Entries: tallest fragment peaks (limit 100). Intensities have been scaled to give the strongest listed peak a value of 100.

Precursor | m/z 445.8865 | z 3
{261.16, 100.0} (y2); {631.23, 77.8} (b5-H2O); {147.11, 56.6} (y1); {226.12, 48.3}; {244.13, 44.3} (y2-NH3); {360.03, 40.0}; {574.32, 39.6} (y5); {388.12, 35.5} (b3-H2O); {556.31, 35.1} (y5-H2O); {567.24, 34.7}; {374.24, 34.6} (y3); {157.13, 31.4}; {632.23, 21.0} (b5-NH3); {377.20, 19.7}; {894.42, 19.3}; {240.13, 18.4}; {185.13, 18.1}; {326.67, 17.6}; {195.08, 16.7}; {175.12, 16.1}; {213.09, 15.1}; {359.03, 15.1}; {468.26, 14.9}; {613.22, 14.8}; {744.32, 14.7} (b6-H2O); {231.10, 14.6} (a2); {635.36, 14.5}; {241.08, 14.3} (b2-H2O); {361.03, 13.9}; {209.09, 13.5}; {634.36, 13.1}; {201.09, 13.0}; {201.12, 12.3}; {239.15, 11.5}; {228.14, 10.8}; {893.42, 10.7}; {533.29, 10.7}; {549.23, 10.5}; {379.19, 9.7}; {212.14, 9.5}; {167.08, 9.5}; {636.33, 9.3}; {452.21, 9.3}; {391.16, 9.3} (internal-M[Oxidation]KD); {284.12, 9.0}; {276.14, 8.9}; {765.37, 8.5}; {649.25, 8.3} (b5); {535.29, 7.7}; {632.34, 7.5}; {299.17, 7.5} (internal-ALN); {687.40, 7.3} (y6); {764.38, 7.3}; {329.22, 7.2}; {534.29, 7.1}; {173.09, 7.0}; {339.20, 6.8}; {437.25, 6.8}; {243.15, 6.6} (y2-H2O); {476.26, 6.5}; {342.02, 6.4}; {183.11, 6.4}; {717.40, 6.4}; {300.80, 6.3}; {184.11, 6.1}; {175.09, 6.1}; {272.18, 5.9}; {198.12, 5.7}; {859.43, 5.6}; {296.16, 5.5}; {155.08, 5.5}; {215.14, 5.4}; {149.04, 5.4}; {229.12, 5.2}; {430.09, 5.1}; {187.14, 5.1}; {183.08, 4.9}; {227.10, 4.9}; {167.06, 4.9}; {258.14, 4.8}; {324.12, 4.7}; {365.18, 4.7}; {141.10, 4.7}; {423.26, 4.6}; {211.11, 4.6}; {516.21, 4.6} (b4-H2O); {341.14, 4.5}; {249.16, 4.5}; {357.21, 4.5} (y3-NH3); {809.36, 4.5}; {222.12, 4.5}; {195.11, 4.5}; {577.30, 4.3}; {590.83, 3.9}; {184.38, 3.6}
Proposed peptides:
#1 EEM[Oxidation]KDIEALNK (almost certain, 98%)
Modified residues: oxidation on M3
Intensity explained: 41%
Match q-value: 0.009
Protein's organism: Rattus norvegicus

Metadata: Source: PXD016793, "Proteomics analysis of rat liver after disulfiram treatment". The sample material stems from Rattus norvegicus. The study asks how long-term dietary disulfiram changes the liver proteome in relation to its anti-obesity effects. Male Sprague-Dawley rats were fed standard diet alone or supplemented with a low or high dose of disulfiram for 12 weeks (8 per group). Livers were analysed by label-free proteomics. Experimental condition: strain: Sprague-Dawley; material: liver; treatment: none (standard diet alone); dose: 0 mg/kg body weight; medium: standard diet; time: 12 weeks. The sample was digested using trypsin. Mass spectrometer: Q Exactive. Fragmentation method: HCD.